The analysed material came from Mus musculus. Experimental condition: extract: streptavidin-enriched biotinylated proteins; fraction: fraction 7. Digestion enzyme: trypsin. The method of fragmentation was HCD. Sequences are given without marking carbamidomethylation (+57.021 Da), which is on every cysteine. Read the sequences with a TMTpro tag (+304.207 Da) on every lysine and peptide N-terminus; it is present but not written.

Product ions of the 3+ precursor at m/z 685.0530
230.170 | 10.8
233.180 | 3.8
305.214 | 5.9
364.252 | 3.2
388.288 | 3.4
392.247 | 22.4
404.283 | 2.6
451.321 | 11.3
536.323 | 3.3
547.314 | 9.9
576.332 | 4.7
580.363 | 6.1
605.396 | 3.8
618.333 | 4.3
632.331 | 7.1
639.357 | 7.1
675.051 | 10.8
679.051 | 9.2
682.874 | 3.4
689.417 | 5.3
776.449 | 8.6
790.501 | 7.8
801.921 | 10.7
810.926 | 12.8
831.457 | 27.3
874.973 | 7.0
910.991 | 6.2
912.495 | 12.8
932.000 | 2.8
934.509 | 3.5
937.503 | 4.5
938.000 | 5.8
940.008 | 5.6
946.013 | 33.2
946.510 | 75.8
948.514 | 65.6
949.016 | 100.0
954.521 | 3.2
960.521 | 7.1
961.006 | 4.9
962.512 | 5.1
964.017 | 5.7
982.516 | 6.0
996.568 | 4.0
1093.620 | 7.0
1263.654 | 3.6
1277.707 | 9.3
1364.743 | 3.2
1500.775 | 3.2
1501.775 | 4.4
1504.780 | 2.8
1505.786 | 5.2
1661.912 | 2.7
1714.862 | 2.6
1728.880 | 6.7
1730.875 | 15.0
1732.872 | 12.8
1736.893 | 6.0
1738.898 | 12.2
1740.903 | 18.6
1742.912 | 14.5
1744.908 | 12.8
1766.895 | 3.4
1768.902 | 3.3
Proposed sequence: unassigned
Precursor neutral mass: 2052.137 Da